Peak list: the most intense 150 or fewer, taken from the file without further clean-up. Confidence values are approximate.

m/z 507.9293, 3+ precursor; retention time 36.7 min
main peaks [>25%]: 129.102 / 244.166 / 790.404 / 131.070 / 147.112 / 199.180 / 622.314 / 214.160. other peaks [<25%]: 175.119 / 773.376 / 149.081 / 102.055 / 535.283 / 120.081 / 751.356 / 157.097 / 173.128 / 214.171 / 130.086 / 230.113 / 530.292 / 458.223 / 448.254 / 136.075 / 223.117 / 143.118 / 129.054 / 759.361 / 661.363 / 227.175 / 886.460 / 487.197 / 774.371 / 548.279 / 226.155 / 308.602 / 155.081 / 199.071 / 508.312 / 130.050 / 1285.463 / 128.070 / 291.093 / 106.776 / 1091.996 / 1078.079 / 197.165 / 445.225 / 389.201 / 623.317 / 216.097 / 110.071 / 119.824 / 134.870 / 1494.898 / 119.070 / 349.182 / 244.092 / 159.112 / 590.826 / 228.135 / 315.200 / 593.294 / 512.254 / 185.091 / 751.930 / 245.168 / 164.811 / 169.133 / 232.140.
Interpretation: VTQEIVTESSVSSR, probable, 90%
Molecular formula: C62H108N18O26; Calculated monoisotopic mass: 1520.7682 Da; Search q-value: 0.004; Residues whose order the peaks leave open: V1-E4, I5-T7
Peaks accounted for: 622.314 -> y6, 175.119 -> y1, 102.055 -> immonium E, 535.283 -> y5, 751.356 -> y7, 173.128 -> a2, 458.223 -> b4, 448.254 -> y4, 623.317 -> y6 iso1, 349.182 -> y3

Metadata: Source species: Mus musculus. Sample conditions: strain: Fh1fl/fl cell line; material: cells; genotype: wild type (Fh1 floxed); time: 48 hours culture; extract: RIME immunoprecipitation, on-bead tryptic digest. Protein digestion was performed with trypsin. Fragmentation: HCD; instrument: Q Exactive HF.